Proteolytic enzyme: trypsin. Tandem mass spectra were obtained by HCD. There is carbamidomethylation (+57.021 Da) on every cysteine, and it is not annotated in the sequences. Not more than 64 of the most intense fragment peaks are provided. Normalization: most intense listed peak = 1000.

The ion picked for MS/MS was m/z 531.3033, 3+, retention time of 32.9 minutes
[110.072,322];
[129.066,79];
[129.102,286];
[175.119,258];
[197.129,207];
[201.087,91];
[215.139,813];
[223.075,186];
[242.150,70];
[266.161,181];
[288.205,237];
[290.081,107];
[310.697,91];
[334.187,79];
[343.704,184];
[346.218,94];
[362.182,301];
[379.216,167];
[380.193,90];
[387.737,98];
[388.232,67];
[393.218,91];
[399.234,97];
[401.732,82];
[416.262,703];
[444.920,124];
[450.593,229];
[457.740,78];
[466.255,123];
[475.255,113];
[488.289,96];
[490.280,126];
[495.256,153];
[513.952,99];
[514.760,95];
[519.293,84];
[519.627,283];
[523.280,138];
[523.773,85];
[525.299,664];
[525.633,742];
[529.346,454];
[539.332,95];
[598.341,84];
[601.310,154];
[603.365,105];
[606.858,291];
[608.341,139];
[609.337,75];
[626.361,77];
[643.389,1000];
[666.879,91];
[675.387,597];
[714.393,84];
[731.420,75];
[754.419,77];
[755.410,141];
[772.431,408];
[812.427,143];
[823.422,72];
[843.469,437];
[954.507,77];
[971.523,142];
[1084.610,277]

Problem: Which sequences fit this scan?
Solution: EIHKLQAENLQLR (prob. 99%)

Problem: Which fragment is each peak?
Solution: 110.072 [immonium H], 175.119 [y1], 201.087 [int(AE)], 215.139 [a2], 242.150 [int(LQ)], 266.161 [int(HK)], 288.205 [y2], 362.182 [b3-18], 380.193 [b3], 399.234 [y3-17], 401.732 [b7-18^2], 416.262 [y3], 450.593 [y11^3], 466.255 [b8-18^2], 475.255 [b8^2], 488.289 [y12^3], 490.280 [b4-18], 523.280 [b9-18^2], 523.773 [b9-17^2], 525.299 [parent-18^3], 525.633 [parent-18^3 isotope], 529.346 [y4], 598.341 [y10-17^2], 603.365 [b5-18], 606.858 [y10^2], 626.361 [y5-17], 643.389 [y5], 666.879 [y11-17^2], 675.387 [y11^2], 731.420 [b6-18], 754.419 [y6-18], 755.410 [y6-17], 772.431 [y6], 843.469 [y7], 954.507 [y8-17], 971.523 [y8], 1084.610 [y9]